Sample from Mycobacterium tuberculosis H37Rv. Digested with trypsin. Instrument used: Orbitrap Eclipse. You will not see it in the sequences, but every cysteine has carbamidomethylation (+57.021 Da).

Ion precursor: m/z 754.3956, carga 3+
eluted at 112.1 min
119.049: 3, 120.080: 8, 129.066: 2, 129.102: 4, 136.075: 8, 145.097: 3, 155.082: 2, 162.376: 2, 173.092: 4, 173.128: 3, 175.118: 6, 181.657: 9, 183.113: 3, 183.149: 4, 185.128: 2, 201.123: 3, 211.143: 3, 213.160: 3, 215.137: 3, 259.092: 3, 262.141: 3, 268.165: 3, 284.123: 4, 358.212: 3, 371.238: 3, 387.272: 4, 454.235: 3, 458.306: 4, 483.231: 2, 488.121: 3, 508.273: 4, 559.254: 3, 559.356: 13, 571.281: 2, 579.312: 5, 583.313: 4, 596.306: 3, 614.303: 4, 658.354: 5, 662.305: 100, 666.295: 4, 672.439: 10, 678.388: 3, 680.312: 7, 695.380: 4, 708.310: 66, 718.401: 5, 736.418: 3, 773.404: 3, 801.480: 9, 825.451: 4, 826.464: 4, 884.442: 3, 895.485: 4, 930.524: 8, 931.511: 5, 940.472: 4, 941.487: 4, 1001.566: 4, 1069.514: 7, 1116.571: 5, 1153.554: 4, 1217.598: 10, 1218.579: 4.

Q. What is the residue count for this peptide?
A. A total of 21 residues.

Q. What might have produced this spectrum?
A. IADQSVVVTMTDAEELTAVIR
Confidence: 0.99

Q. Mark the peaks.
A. 175.118 is y1, 185.128 is b2, 387.272 is y3, 458.306 is y4, 559.356 is y5, 596.306 is b6-H2O, 672.439 is y6, 801.480 is y7, 895.485 is b9-H2O, 930.524 is y8, 1001.566 is y9

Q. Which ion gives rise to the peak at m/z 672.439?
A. Ion y6 is the peak at m/z 672.439: the last 6 residues (LTAVIR), charge 1+.

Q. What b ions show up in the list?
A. b2.

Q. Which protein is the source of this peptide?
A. Phosphoribosylglycinamide formyltransferase 2 (purT, P95197), residues 65 to 85.

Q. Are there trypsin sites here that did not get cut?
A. No missed cleavages.